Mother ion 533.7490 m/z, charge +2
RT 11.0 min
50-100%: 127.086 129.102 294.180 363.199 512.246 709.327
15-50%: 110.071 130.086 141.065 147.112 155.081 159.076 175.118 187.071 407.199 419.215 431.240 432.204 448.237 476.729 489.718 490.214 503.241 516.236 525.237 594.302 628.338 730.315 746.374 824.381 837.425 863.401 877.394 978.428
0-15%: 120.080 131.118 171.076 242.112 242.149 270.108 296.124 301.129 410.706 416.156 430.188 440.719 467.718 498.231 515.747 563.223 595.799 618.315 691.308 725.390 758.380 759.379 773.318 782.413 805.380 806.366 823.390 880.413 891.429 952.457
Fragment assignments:
* 147.11 = y1
* 294.18 = y2
* 431.24 = y3
* 594.30 = y4
* 709.33 = y5
* 440.72 = y6²⁺
* 498.23 = y7²⁺
* 187.07 = b2
* 773.32 = b6
* 129.10 = y1-H2O
* 130.09 = y1-NH3
* 863.40 = y6-NH3
* 432.20 = y6-NH3²⁺
* 978.43 = y7-NH3
* 489.72 = y7-NH3²⁺
* 159.08 = a2
* 525.24 = parent-NH3²⁺
* 301.13 = int YH
* 416.16 = int DYH
* 563.22 = int DYHF
* 110.07 = Imm-H
* 120.08 = Imm-F
Candidate sequences:
1. ADK[+43.0058]DYHFK [60%]
2. [+43.0058]-ADKDYHFK [30%]
Protein match: Nucleophosmin (NPM1, P06748) | Protein positions: 25-32

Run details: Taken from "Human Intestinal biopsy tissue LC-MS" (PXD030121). The sample is from Homo sapiens. Proteomic analysis of colon biopsy tissue from ulcerative colitis patients, comparing responders and non-responders to infliximab, and severe versus mild disease without infliximab history. The aim is to identify candidate drug targets and predictors of non-response to infliximab. Conditions of this sample: material: colon biopsy tissue; clinical group: severe ulcerative colitis; treatment: none (no infliximab history). Digested with trypsin. Precursors were fragmented using HCD; instrument: Orbitrap Exploris 480.